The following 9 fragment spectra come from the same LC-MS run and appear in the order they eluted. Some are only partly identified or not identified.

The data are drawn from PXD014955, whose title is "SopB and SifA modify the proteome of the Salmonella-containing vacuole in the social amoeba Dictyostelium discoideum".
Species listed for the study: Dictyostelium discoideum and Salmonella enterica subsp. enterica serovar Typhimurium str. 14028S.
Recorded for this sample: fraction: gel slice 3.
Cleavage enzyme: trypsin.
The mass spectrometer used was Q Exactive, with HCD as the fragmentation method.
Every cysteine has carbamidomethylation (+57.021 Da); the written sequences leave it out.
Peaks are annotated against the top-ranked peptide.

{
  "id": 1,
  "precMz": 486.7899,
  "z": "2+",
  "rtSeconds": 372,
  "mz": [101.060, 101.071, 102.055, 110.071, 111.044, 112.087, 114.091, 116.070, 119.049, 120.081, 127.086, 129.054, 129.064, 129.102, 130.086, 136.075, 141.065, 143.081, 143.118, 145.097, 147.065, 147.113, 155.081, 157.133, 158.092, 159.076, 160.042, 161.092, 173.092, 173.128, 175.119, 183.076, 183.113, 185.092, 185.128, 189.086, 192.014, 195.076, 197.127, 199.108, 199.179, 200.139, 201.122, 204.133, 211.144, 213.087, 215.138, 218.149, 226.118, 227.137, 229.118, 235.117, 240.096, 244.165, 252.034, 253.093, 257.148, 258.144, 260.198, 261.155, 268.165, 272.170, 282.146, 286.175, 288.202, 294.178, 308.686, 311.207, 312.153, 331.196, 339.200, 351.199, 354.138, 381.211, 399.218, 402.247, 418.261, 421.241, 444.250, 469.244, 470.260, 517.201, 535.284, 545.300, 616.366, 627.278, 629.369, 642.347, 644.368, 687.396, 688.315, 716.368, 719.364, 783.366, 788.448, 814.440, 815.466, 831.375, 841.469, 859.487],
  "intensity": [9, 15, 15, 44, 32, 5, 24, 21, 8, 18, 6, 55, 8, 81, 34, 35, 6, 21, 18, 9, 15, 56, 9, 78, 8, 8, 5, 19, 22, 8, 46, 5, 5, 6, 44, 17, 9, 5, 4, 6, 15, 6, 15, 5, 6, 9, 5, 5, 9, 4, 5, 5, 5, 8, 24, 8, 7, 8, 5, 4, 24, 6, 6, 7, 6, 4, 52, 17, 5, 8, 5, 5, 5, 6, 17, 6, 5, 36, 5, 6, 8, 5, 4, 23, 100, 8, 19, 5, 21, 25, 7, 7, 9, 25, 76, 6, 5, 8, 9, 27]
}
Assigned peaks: y1-H2O (129.102), y1-NH3 (130.086), y1 (147.113), a2 (157.133), b2 (185.128), y2-H2O (200.139), y2-NH3 (201.122), y2 (218.149), b3-H2O (268.165), b3 (286.175), y6(2+) (308.686), b4-H2O (339.200), y4 (418.261), y9-H2O(2+) (421.241), int. PTTVA (470.260), y6 (616.366), y7 (687.396), y8 (788.448), y9-H2O (841.469), y9 (859.487)
Candidate: IATAPTTVAK
Conf.: very high
Modifications: none

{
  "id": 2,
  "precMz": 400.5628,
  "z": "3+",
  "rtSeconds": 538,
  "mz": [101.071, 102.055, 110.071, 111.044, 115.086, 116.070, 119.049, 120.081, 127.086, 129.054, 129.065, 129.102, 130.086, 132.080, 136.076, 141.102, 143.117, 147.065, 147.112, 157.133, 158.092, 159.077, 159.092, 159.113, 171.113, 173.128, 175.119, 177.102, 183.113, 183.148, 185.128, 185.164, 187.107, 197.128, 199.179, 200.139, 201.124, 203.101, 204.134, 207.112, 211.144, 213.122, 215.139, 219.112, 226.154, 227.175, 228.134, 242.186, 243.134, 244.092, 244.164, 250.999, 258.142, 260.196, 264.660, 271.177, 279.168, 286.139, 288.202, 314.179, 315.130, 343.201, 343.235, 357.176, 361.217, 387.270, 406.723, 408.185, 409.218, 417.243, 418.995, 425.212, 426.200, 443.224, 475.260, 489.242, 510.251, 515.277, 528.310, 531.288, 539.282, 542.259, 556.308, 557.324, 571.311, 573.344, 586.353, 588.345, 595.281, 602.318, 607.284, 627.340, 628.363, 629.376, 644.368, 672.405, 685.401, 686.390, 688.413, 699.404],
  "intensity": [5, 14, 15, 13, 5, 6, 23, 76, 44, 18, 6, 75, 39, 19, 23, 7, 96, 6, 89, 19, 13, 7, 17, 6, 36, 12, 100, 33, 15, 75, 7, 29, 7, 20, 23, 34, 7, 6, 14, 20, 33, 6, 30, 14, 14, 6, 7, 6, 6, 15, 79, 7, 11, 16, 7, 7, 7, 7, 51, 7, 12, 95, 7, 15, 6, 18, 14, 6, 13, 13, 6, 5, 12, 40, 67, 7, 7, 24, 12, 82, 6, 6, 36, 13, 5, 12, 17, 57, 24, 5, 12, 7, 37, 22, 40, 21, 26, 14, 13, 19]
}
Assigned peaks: Imm-E (102.055), y1-NH3 (158.092), y1 (175.119), b2-NH3 (183.113), b2 (200.139), y2-NH3 (271.177), y2 (288.202), b3 (314.179), int. ANE (315.130), int. NEI (357.176), y3 (417.243), b4-H2O (425.212), b4-NH3 (426.200), b4 (443.224), a5 (528.310), y4 (531.288), b5-NH3 (539.282), b5 (556.308), y5-NH3 (627.340), y5 (644.368)
Candidate: KANEIINEIR
Conf.: very high
Modifications: none

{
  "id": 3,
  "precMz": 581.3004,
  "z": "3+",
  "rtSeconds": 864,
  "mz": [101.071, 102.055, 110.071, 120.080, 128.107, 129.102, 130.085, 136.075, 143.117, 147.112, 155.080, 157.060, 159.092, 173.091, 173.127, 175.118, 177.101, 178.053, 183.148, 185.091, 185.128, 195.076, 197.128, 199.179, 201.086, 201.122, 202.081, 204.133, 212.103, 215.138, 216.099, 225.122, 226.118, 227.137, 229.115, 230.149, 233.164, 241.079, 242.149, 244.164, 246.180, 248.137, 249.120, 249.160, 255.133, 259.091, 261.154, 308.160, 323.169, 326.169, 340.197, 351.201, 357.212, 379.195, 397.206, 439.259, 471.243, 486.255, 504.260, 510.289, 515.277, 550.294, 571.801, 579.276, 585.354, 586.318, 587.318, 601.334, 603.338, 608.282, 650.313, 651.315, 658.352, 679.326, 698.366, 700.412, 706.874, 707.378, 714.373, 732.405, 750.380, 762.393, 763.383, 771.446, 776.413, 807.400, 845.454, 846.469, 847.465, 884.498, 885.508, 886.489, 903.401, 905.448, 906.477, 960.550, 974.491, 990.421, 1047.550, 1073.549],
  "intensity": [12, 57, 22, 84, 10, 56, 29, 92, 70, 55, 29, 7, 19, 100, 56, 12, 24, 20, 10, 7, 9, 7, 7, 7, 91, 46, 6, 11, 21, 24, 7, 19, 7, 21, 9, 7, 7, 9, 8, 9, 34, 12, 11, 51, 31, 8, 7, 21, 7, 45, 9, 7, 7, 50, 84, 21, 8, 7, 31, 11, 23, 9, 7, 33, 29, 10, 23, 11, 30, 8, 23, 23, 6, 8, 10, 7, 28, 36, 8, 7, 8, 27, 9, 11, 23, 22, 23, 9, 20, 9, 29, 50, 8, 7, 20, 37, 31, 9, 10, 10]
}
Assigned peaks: Imm-E (102.055), y1-H2O (129.102), y1-NH3 (130.085), y1 (147.112), a2 (173.091), b2 (201.086), y2 (246.180), int. PNK (340.197), y3-H2O (357.212), int. VEEL (471.243), y4-H2O (486.255), y4 (504.260), y10(2+) (601.334), y5 (603.338), b6-H2O (651.315), y11(2+) (658.352), y12-NH3(2+) (698.366), y12(2+) (706.874), y12(2+) isotope (707.378), b7-H2O (750.380), y13-H2O(2+) (762.393), y7 (845.454), y8 (974.491), y9 (1073.549)
Candidate: AEEPNKVEELVEEVK
Conf.: very high
Modifications: none

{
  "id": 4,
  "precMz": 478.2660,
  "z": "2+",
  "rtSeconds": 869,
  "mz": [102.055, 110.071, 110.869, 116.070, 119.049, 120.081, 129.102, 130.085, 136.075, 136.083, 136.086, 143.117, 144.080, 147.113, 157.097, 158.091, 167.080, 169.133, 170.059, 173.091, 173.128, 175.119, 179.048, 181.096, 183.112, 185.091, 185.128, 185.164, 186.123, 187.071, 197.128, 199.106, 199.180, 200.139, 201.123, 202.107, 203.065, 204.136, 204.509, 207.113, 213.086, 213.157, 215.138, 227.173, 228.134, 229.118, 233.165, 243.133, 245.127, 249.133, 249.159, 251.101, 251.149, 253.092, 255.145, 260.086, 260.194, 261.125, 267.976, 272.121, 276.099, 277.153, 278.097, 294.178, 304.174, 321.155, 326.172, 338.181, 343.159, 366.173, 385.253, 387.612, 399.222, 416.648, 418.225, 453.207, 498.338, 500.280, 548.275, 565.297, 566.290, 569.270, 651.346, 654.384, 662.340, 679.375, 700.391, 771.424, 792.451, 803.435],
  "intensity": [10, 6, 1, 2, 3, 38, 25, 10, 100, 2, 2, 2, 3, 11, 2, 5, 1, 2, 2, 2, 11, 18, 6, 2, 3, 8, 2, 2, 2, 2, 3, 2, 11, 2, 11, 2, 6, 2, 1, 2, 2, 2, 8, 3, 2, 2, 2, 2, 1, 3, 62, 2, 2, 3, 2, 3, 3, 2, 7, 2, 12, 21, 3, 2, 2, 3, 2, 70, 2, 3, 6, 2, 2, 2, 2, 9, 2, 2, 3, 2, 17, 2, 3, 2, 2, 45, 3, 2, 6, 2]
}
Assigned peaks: Imm-Y (136.075), y1-NH3 (158.091), y1 (175.119), int. LI-CO (199.180), int. LD-CO (201.123), int. LI (227.173), int. LD (229.118), a2 (249.159), b2 (277.153), y2-NH3 (321.155), y2 (338.181), y3 (453.207), y4-H2O (548.275), y4 (566.290), y5 (679.375), y6 (792.451)
Candidate: YLILDYR
Conf.: high
Modifications: none

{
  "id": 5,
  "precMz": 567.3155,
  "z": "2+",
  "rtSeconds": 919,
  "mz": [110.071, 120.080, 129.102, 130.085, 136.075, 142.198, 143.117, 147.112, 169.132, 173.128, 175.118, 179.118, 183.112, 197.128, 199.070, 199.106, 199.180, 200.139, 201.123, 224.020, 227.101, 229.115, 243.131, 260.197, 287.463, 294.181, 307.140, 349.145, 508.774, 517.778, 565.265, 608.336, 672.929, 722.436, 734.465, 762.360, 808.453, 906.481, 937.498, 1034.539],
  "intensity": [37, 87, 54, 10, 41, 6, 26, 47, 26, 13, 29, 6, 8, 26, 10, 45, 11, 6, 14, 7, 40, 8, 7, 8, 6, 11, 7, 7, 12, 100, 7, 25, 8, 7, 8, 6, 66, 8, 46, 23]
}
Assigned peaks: Imm-F (120.080), y1-H2O (129.102), y1-NH3 (130.085), y1 (147.112), a2 (169.132), int. SL-CO (173.128), b2-H2O (179.118), int. SL-H2O (183.112), b2 (197.128), int. PE-CO (199.106), int. SL (201.123), int. PE (227.101), y2 (260.197), y9-H2O(2+) (508.774), y9(2+) (517.778), y5 (608.336), y7 (808.453), y8 (937.498), y9 (1034.539)
Candidate: VPESLSNFLK
Conf.: high
Modifications: none

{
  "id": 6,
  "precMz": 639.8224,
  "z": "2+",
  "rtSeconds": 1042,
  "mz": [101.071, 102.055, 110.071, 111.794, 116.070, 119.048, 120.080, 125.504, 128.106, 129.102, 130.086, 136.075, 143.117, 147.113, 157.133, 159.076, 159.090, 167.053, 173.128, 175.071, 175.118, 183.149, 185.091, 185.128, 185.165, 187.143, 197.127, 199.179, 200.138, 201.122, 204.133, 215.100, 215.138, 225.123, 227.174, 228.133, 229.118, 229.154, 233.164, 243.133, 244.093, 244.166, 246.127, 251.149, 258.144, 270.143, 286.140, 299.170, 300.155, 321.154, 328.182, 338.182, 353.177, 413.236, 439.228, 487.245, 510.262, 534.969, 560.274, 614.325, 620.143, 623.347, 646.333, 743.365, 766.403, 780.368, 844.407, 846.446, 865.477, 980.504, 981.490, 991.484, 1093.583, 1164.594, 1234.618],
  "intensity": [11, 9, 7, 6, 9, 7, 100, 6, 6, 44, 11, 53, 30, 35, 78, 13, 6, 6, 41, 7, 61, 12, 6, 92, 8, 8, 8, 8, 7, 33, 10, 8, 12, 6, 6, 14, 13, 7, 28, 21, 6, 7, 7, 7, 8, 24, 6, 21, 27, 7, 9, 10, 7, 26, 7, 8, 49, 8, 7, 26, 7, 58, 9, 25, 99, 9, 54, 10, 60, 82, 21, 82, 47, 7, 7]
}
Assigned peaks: Imm-E (102.055), Imm-F (120.080), Imm-Y (136.075), b2 (175.071), y1 (175.118), b3-H2O (270.143), y2-NH3 (321.154), y2 (338.182), y7-H2O(2+) (487.245), y4 (614.325), y5 (743.365), y6 (844.407), y7 (991.484)
Candidate: SSIFTEYLYR
Conf.: high
Modifications: none
Looks chimeric with: LALDLEIATYR, 2+, precursor 639.36. Ions: b2 (185.128), b4 (413.236), y3 (439.228), y4 (510.262), y5 (623.347), y7 (865.477), y8 (980.504), y9 (1093.583)

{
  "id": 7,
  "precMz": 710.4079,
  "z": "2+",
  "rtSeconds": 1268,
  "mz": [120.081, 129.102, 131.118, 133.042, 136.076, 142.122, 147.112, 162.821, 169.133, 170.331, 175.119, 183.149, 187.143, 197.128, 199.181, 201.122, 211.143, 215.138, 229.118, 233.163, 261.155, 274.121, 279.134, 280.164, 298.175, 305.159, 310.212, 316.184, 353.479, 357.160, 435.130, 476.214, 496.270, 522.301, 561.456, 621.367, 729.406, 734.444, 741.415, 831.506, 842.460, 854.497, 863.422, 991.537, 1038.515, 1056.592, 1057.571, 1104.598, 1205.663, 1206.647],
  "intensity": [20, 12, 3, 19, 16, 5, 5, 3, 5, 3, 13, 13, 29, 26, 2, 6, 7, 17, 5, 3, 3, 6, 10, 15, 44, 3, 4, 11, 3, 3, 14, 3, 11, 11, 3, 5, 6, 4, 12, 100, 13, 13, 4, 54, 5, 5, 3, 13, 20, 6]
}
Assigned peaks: Imm-F (120.081), Imm-C(cam) (133.042), y1 (175.119), int. PL-CO (183.149), a2 (187.143), b2-H2O (197.128), int. SL (201.122), int. PL (211.143), b2 (215.138), int. LC (274.121), b3-H2O (298.175), y2-NH3 (305.159), int. PLV (310.212), b3 (316.184), int. TTLC (476.214), y8(2+) (496.270), y4 (522.301), y5 (621.367), y6 (734.444), y7 (831.506), y8 (991.537), y10 (1205.663)
Candidate: ITTLCPLVSLFR
Conf.: very high
Modifications: only the fixed ones

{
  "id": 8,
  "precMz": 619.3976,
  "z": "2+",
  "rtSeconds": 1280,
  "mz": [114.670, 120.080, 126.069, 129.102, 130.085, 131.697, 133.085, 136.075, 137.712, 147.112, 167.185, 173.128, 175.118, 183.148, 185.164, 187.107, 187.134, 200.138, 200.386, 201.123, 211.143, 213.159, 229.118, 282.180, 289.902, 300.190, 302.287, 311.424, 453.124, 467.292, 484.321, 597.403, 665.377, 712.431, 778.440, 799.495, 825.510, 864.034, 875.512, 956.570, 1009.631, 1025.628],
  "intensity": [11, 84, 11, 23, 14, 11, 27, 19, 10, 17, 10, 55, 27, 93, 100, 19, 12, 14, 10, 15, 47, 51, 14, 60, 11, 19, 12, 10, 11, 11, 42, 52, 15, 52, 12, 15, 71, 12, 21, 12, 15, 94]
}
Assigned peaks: int. SI-CO (173.128), y1 (175.118), int. LP-CO (183.148), a2 (185.164), int. VS (187.107), int. SI (201.123), int. LP (211.143), b2 (213.159), int. LD (229.118), b3-H2O (282.180), b3 (300.190), y4-NH3 (467.292), y4 (484.321), y5 (597.403), y6 (712.431), y7 (825.510), y9 (1025.628)
Candidate: LVSILDLPLVR
Conf.: very high
Modifications: none

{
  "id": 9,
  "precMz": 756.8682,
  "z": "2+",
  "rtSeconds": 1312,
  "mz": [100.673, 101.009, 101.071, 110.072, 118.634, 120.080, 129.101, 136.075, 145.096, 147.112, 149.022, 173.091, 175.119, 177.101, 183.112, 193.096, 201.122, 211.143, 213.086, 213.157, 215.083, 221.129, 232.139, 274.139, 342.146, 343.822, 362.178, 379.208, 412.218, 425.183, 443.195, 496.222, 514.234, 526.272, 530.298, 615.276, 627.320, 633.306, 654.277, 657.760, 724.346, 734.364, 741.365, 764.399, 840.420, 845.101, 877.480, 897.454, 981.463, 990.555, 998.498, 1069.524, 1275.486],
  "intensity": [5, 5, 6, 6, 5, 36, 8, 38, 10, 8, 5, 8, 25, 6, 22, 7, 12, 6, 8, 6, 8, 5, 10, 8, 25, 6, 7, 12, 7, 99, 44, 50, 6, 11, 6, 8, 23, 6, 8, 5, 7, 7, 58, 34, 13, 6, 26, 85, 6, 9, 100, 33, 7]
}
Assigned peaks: none made
Candidate: not identified